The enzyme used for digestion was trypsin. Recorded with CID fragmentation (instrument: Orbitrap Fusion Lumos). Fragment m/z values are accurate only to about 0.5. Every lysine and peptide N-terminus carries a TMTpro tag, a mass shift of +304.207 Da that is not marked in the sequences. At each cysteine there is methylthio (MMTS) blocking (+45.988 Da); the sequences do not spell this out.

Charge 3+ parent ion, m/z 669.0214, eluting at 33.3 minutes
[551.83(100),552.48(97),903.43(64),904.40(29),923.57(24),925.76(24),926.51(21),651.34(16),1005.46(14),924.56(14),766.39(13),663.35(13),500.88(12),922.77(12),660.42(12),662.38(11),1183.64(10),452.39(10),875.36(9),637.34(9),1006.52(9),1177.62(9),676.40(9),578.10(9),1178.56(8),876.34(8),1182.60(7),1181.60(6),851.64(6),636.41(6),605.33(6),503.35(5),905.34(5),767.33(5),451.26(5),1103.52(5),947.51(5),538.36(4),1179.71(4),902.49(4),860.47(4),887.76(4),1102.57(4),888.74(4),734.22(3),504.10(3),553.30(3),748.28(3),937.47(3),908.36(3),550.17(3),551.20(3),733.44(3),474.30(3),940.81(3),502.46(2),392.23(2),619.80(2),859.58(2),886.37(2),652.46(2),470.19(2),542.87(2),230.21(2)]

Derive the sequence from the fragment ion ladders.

A neutral mass of 2004.042 Da follows from the precursor at m/z 669.0214 with charge 3+.

The y ladder begins at 19.018 (water plus a proton) and is read from the C-terminus:
y1 451.26: +432.24 = K(+304.21)
y2 538.36: +87.10 = S
y? 851.64: +313.28 = residues left unassigned
y? 908.36: +56.72 = G
y? 1005.46: +97.10 = P
y? 1102.57: +97.11 = P
Remainder from the last y ion to MH+: 902.48 = residues left unassigned

b ions: N-terminus first, starting mass one proton (1.007):
b1 392.23: +391.22 = S with the terminal +304.21
b3 550.17: +157.94 = a mass that would fit A + S, or G + T
b4 637.34: +87.17 = S
b5 766.39: +129.05 = E
b6 903.43: +137.04 = H

The steps fix S<157.94>SEHPPG<313.28>SK, where a mass stands for residues that they leave open.

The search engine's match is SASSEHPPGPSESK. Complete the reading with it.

157.94: AS, 158.069 by calculation
313.28: PSE, 313.127 by calculation
The whole peptide comes to 2004.041 Da, against 2004.042 measured.

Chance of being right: 0.99
Ions assigned: 451.26 y1, 538.36 y2, 851.64 y5, 908.36 y6, 1005.46 y7, 503.35 y7^2, 1102.57 y8, 551.83 y8^2, 392.23 b1, 550.17 b3, 637.34 b4, 766.39 b5, 903.43 b6, 452.39 b6^2, 500.88 b7^2, 578.10 b9^2, 748.28 b5-18, 875.36 a6, 663.35 precursor-18^3, 767.33 b5 iso1, 904.40 b6 iso1, 1006.52 y7 iso1